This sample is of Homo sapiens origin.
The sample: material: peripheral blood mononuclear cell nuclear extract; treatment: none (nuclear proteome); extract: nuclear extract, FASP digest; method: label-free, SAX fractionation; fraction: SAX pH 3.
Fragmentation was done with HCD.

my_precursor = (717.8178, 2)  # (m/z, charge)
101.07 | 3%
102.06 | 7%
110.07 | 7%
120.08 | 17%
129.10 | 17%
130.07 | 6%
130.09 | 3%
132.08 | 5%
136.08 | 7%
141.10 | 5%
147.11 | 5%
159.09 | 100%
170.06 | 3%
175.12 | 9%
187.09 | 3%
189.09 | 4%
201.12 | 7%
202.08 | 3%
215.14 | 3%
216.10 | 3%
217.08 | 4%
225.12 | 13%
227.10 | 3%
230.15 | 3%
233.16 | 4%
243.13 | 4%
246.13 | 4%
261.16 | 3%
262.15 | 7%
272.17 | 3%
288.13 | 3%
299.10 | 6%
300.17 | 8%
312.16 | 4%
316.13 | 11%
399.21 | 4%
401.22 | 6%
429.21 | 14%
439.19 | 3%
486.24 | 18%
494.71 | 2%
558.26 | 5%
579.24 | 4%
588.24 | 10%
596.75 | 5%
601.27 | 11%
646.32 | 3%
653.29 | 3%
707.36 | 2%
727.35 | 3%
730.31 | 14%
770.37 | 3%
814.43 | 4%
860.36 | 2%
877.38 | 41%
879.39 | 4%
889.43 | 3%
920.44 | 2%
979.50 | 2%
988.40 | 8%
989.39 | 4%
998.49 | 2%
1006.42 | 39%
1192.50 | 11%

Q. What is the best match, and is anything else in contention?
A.
1. [Acetyl]-SLWEFEDSHSR [secure]

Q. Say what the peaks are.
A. 175.12: y1, 262.15: y2, 399.21: y3, 486.24: y4, 601.27: y5, 730.31: y6, 877.38: y7, 439.19: y7++, 1006.42: y8, 1192.50: y9, 596.75: y9++, 653.29: y10++, 243.13: b2, 429.21: b3, 558.26: b4, 860.36: y7-NH3, 988.40: y8-H2O, 989.39: y8-NH3, 494.71: y8-H2O++, 588.24: y9-NH3++, 225.12: b2-H2O, 102.06: a1, 215.14: a2, 401.22: a3, 272.17: int. LW-CO, 288.13: int. WE-CO, 300.17: int. LW, 316.13: int. WE, 110.07: imm H, 120.08: imm F, 159.09: imm W

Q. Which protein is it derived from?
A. Endoribonuclease ZC3H12A (ZC3H12A, Q5D1E8), residues 18 to 28.

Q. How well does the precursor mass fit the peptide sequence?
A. Calculated m/z 717.8179 implies an error of -0.1 ppm.